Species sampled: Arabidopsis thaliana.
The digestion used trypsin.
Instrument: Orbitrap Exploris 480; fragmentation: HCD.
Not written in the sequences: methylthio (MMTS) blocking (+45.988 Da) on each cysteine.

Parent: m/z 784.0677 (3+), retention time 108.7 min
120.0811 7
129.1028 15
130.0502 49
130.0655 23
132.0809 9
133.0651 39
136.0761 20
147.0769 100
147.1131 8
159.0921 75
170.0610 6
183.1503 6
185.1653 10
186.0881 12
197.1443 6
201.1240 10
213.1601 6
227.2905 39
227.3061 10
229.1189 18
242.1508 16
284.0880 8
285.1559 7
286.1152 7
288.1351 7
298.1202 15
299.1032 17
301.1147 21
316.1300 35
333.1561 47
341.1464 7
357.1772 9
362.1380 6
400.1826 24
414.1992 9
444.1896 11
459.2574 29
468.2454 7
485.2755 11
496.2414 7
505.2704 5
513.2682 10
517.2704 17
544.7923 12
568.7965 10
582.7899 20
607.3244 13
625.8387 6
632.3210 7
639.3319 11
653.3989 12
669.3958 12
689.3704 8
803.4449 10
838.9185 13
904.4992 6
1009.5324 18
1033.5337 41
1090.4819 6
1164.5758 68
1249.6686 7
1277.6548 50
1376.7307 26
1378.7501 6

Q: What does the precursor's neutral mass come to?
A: 2349.181 Da, the result of (m/z minus 1.00728) times 3.

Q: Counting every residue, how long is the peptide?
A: It contains 20 residues.

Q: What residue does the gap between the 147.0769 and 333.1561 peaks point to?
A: The gap is 186.0792, which matches tryptophan (W), residue mass 186.0793.

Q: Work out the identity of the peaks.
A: y1-NH3 130.0502, y1 147.0769, imm(W) 159.0921, internal IV-CO 185.1653, internal GQ 186.0881, internal VT 201.1240, internal IV 213.1601, internal VE 229.1189, b2 242.1508, internal VGQ 285.1559, internal GQD 301.1147, y2-NH3 316.1300, y2 333.1561, internal QVE 357.1772, internal TEM 362.1380, internal VGQD 400.1826, internal GQDL 414.1992, y3-H2O 444.1896, b9^2 517.2704, b10^2 582.7899, b5 607.3244, b11^2 639.3319, b7 803.4449, b15^2 838.9185, b8 904.4992, b18^2 1009.5324, b9 1033.5337, b10 1164.5758, a11 1249.6686, b11 1277.6548, b12 1376.7307

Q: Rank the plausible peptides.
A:
1. LQVEHPVTEMIVGQDLVEWQ (90%)

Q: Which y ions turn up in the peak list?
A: y1 and y2.

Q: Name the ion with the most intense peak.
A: The ion observed at m/z 147.0769 is y1. It represents the last residue (Q), charge 1+.

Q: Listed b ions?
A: b2, b5, b7, b8, b9, b10, b11, b12, b15 and b18.